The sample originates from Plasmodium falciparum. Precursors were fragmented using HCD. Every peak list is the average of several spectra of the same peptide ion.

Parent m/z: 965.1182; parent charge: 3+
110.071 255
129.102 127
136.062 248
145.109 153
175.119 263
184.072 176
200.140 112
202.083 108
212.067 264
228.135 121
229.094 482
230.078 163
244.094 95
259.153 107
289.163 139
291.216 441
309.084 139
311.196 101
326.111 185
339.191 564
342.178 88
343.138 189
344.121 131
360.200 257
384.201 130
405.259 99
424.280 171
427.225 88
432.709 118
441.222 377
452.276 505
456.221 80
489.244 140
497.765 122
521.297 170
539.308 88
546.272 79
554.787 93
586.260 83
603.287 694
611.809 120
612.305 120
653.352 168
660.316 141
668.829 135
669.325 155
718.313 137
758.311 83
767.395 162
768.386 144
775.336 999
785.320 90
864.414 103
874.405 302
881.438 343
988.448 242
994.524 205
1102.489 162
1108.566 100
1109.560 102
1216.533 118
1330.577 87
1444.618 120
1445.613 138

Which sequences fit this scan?
* (+144.10)-GHISNNNINNNINNNNNVGDNEANR, probability 99%

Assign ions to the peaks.
175.119 → y1
289.163 → y2
360.200 → y3
489.244 → y4
603.287 → y5
718.313 → y6
775.336 → y7
874.405 → y8
988.448 → y9
1102.489 → y10
1216.533 → y11
1330.577 → y12
1444.618 → y13
339.191 → b2
452.276 → b3
539.308 → b4
653.352 → b5
767.395 → b6
384.201 → b6++
881.438 → b7
441.222 → b7++
994.524 → b8
497.765 → b8++
1108.566 → b9
554.787 → b9++
611.809 → b10++
668.829 → b11++
586.260 → y5-NH3
758.311 → y7-NH3
521.297 → b4-H2O
864.414 → b7-NH3
432.709 → b7-NH3++
546.272 → b9-NH3++
660.316 → b11-NH3++
311.196 → a2
424.280 → a3
184.072 → int(SN-H2O)
200.140 → int(NI-CO)
202.083 → int(SN)
228.135 → int(NI)
229.094 → int(NN)
230.078 → int(DN)
244.094 → int(NE)
342.178 → int(NNI)
343.138 → int(NNN)
456.221 → int(NNNI)
110.071 → imm(H)
145.109 → tag ion
612.305 → b10++ isotope
669.325 → b11++ isotope
768.386 → b6 isotope
1109.560 → b9 isotope
1445.613 → y13 isotope

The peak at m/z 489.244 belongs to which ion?
m/z 489.244 represents y4, namely the last 4 residues (EANR), charge 1+.